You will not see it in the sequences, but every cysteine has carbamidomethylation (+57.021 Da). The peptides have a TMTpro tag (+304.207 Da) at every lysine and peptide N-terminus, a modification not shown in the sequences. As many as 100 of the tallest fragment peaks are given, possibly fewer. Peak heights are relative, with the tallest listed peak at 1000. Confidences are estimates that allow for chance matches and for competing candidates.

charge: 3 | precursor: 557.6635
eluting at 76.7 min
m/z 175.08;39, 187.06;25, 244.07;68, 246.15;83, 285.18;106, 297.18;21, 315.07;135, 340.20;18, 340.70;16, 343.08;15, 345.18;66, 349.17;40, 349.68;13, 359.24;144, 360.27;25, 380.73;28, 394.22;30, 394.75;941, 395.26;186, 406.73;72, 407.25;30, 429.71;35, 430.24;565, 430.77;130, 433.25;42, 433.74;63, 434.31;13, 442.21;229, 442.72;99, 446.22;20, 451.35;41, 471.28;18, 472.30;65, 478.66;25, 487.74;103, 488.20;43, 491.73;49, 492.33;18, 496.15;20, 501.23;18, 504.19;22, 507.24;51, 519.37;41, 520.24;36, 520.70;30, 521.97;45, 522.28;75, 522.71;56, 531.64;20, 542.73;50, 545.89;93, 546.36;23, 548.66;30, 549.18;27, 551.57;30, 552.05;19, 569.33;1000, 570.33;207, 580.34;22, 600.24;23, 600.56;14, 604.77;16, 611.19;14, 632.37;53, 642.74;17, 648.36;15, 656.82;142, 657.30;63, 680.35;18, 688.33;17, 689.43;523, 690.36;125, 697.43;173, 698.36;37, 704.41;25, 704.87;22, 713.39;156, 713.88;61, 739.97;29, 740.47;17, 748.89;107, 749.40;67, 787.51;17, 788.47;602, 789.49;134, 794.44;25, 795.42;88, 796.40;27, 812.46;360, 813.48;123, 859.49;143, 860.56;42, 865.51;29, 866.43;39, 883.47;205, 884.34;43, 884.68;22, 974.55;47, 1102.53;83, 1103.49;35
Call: VDLGVADQPILAR
Match confidence: 99%
Lower-ranked matches: none close
Modifications: only the fixed ones
Formula: C68[13C]7H128N18[15N]2O22
Precursor mass error: -0.1 ppm
Bond coverage: 11 of 12
Taxon: Streptomyces formicae
Neutral mass: 1669.969 Da
Stretches of unproven order: V1-D2
Explained peaks:
- 175.08: y1
- 246.15: y2
- 359.24: y3
- 472.30: y4
- 569.33: y5
- 285.18: y5 2+
- 697.43: y6
- 349.17: y6 2+
- 812.46: y7
- 406.73: y7 2+
- 883.47: y8
- 442.21: y8 2+
- 519.37: b2
- 632.37: b3
- 689.43: b4
- 788.47: b5
- 394.75: b5 2+
- 859.49: b6
- 430.24: b6 2+
- 974.55: b7
- 487.74: b7 2+
- 1102.53: b8
- 656.82: b10 2+
- 713.39: b11 2+
- 748.89: b12 2+
- 795.42: y7-NH3
- 865.51: y8-H2O
- 360.27: y3 iso1
- 570.33: y5 iso1
- 690.36: b4 iso1
- 698.36: y6 iso1
- 789.49: b5 iso1
- 796.40: y7-NH3 iso1
- 813.48: y7 iso1
- 860.56: b6 iso1
- 884.34: y8 iso1
- 1103.49: b8 iso1

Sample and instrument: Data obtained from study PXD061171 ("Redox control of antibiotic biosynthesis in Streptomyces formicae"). Species of origin: Streptomyces formicae. The sample: material: whole-cell biomass; medium: SFM agar; time: 5 days growth. The enzyme used for digestion was trypsin. The instrument in this experiment was Orbitrap Eclipse; ions were fragmented by CID. Fragment m/z values are accurate only to about 0.5.